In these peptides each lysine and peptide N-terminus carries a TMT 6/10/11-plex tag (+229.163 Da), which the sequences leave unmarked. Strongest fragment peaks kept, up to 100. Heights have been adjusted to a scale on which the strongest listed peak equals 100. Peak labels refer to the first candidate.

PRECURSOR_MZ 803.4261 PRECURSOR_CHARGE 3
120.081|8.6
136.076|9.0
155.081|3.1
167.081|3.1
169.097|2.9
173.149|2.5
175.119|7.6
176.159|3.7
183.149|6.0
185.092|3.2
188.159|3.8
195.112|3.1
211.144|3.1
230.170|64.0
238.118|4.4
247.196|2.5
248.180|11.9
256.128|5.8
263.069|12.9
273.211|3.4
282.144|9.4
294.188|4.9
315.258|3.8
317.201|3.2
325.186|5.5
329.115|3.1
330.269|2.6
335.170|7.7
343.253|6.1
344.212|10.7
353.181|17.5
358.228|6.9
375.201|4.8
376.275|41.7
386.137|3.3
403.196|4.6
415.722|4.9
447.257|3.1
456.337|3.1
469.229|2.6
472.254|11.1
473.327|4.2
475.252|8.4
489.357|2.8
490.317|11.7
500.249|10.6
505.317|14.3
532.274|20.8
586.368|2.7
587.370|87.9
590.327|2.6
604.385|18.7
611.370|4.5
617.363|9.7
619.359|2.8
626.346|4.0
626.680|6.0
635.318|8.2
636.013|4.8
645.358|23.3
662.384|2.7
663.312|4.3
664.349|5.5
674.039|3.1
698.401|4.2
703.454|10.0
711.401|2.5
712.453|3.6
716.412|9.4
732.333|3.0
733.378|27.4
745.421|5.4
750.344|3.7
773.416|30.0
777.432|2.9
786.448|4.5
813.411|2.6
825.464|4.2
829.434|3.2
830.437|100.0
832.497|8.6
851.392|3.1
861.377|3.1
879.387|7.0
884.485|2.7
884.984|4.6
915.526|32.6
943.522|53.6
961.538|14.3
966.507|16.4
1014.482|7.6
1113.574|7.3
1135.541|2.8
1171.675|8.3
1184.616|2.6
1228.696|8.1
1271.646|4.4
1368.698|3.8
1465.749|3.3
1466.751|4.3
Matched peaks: 830.437 -> b6, 587.370 -> y3, 230.170 -> whole tag, 943.522 -> b7, 376.275 -> y1, 915.526 -> a7, 773.416 -> b5, 733.378 -> y11++, 645.358 -> b4, 532.274 -> b3, 353.181 -> internal-PPSA, 966.507 -> y6, 490.317 -> y2, 344.212 -> b1, 500.249 -> internal-PPSAF, 617.363 -> a4, 282.144 -> internal-PPS, 716.412 -> y4, 136.076 -> imm. Y, 120.081 -> imm. F, 475.252 -> b2, 1113.574 -> y7, 183.149 -> internal-IP-CO, 256.128 -> internal-PSA, 745.421 -> a5, 294.188 -> y3++, 403.196 -> internal-PSAF, 238.118 -> internal-PSA-H2O, 1271.646 -> y9, 663.312 -> internal-PPSAFY, 1466.751 -> y11 13C, 698.401 -> y4-H2O, 1368.698 -> y10, 1465.749 -> y11, 185.092 -> internal-PS, 195.112 -> internal-PP, 447.257 -> a2, 167.081 -> internal-PS-H2O, 211.144 -> internal-IP, 813.411 -> b6-NH3, 1184.616 -> y8
What it could be:
#1 NMGLQGIPPSAFYSEPNK: firm, 99%
Mods: only the fixed ones | Theoretical neutral mass: 2407.2612 Da | Precursor error: -1.9 ppm | Bonds covered: 16 of 17 | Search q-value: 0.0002 | Protein match: FI04487p (Kyat, Q8SXC2) | Location: 404-421 | Taxon: Drosophila melanogaster | Order not fixed by the main ion series: Y13-S14

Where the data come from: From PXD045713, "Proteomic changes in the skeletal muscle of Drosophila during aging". This one is from Drosophila melanogaster. Experimental condition: run type: fraction series; strain: w1118; material: thorax (skeletal muscle), male; mixed conditions: age 1 week and 8 weeks; fraction: 1. The digest was prepared with trypsin. How were the spectra acquired? On Orbitrap Fusion, using HCD.